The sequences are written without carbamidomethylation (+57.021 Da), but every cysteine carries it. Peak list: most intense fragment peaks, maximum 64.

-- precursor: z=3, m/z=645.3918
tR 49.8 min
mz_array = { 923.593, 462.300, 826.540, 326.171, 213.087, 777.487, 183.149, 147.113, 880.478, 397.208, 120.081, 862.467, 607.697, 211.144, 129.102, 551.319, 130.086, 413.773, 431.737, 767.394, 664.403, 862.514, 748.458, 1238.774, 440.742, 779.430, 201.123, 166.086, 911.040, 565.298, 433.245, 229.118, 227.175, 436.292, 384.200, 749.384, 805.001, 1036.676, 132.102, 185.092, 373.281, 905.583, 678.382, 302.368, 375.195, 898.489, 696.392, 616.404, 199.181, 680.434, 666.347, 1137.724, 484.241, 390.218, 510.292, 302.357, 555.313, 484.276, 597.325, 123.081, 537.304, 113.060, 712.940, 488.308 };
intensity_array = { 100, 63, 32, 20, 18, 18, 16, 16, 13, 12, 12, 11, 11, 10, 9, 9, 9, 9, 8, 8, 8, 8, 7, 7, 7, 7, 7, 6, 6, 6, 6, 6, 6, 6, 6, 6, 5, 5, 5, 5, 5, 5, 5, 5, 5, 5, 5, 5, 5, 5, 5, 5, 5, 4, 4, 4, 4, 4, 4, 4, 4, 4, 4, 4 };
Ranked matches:
#1 LPDLASVTTLPPIKDLIK, 99%
Modified residues: none | Elemental formula: C90H156N20O26 | Monoisotopic mass: 1933.1500 Da | Explained intensity: 78% | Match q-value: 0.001 | Neutral mass: 1933.154 Da
Peak annotations: 923.593 = y8, 462.300 = y8++, 826.540 = y7, 326.171 = b3, 213.087 = int. PD, 183.149 = a2, 147.113 = y1, 880.478 = b9-H2O, 397.208 = int. PDLA, 607.697 = y17+++, 211.144 = b2, 129.102 = y1-H2O, 551.319 = int. PPIKD, 130.086 = y1-NH3, 413.773 = y7++, 664.403 = int. PPIKDL, 862.514 = y16++, 748.458 = y14++, 1238.774 = y11, 779.430 = b8-H2O, 201.123 = int. VT, 911.040 = y17++, 229.118 = int. DL, 227.175 = int. LI, 436.292 = int. PPIK, 805.001 = y15++, 1036.676 = y9, 185.092 = int. PD-CO, 373.281 = y3, 905.583 = y8-H2O, 678.382 = b7-H2O, 898.489 = b9, 696.392 = b7, 616.404 = y5, 199.181 = int. LI-CO, 680.434 = int. PIKDLI, 1137.724 = y10, 484.241 = int. PDLAS, 510.292 = b5, 597.325 = b6, 712.940 = y13++, 488.308 = y4

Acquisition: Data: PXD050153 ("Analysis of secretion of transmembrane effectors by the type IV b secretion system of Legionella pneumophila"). Material from Legionella pneumophila was analysed. Protease for the digest: trypsin. Peptides were fragmented with HCD and the spectra were recorded on Q Exactive.